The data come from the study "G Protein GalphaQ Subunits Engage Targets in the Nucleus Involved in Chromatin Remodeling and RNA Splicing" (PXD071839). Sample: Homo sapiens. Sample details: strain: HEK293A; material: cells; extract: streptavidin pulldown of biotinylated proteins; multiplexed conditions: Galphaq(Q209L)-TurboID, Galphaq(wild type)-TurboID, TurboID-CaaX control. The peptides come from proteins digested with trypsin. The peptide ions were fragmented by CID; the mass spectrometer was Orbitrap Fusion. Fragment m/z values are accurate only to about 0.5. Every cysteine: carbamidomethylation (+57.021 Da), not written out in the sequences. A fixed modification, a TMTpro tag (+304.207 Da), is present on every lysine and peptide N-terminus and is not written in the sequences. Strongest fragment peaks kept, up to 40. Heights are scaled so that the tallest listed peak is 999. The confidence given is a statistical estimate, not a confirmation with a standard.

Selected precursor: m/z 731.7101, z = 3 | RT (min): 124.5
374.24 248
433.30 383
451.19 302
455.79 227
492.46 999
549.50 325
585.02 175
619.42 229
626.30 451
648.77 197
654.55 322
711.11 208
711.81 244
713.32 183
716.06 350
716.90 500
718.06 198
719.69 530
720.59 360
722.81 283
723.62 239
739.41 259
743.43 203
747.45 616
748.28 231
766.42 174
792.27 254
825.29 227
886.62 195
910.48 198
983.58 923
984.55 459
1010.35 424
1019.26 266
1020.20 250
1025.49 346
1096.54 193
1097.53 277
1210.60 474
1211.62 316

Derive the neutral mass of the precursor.
With 1.00728 as the proton mass, (m/z − 1.00728) × 3 = 2192.108 Da.

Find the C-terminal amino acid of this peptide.
That is arginine (R).

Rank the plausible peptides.
QWQYDANPFLQSVHR [0.99]

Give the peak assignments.
y(5) 626.30
y(6) 739.41
y(7) 886.62
y(8) 983.58
y(8)(2+) 492.46
y(9) 1097.53
y(9)(2+) 549.50
y(10)(2+) 585.02
b(1) 433.30
b(2) 619.42
b(3) 747.45
b(3)(2+) 374.24
b(4) 910.48
b(4)(2+) 455.79
b(5) 1025.49
b(6) 1096.54
b(7) 1210.60
b(8)(2+) 654.55
b(14)(2+) 1010.35
b(3) isotope 748.28
y(8) isotope 984.55
b(7) isotope 1211.62

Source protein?
Mediator of RNA polymerase II transcription subunit 15 (MED15, Q96RN5), residues 740 to 754.

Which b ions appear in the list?
b1, b2, b3, b4, b5, b6, b7, b8 and b14.

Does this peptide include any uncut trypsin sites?
Count: 0.

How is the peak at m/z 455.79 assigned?
The ion at m/z 455.79 is b(4)(2+), corresponding to the first 4 residues (QWQY), charge 2+.